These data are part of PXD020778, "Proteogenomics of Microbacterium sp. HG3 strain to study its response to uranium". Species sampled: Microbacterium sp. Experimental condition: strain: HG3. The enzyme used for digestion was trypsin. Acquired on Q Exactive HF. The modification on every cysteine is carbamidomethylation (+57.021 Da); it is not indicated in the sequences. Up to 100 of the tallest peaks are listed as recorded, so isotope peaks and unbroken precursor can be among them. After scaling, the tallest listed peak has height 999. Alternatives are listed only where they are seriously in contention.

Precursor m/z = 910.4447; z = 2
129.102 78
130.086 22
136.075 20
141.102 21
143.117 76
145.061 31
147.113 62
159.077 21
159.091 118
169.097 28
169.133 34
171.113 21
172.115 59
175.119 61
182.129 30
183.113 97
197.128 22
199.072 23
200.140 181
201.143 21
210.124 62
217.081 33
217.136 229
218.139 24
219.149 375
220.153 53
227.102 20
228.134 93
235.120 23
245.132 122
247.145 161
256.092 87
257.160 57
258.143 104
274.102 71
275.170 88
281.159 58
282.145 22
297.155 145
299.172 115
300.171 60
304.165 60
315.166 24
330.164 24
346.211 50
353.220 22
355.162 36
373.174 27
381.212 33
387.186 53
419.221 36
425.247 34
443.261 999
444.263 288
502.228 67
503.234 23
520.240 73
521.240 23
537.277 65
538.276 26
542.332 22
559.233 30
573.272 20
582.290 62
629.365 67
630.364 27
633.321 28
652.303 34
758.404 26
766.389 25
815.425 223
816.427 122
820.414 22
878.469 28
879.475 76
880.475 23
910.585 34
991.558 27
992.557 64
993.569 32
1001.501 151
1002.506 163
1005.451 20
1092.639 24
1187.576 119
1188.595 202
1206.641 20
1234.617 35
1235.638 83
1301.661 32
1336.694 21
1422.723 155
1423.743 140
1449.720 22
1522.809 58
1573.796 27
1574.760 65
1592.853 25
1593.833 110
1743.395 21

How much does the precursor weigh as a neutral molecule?
1818.875 Da [(m/z − 1.00728) × 2].

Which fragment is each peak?
147.113 -> y(1), 275.170 -> y(2), 346.211 -> y(3), 443.261 -> y(4), 542.332 -> y(5), 629.365 -> y(6), 758.404 -> y(7), 815.425 -> y(8), 1001.501 -> y(9), 1187.576 -> y(10), 247.145 -> b(2), 304.165 -> b(3), 520.240 -> b(5), 633.321 -> b(6), 129.102 -> y(1)-H2O, 130.086 -> y(1)-NH3, 257.160 -> y(2)-H2O, 258.143 -> y(2)-NH3, 425.247 -> y(4)-H2O, 502.228 -> b(5)-H2O, 219.149 -> a(2), 141.102 -> int PA-CO, 145.061 -> int GS, 169.097 -> int PA, 169.133 -> int VP-CO, 197.128 -> int VP, 199.072 -> int SE-H2O, 217.081 -> int SE, 256.092 -> int GSE-H2O, 274.102 -> int GSE, 297.155 -> int PAQ, 300.171 -> int IW, 330.164 -> int SEI, 373.174 -> int VGSE, 387.186 -> int GSEI, 559.233 -> int WWGE, 159.091 -> W immonium, 220.153 -> a(2) M+1, 444.263 -> y(4) M+1, 503.234 -> b(5)-H2O M+1, 521.240 -> b(5) M+1, 630.364 -> y(6) M+1, 816.427 -> y(8) M+1, 1002.506 -> y(9) M+1

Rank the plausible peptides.
FVGSEIWWGESVPAQK, probability 90%

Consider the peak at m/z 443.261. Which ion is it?
At m/z 443.261 the ion is y(4), which denotes the last 4 residues (PAQK), charge 1+.

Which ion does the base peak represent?
m/z 443.261 is due to y(4), that is, the last 4 residues (PAQK), charge 1+.

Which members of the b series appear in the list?
b2, b3, b5 and b6.

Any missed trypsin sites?
The peptide contains none.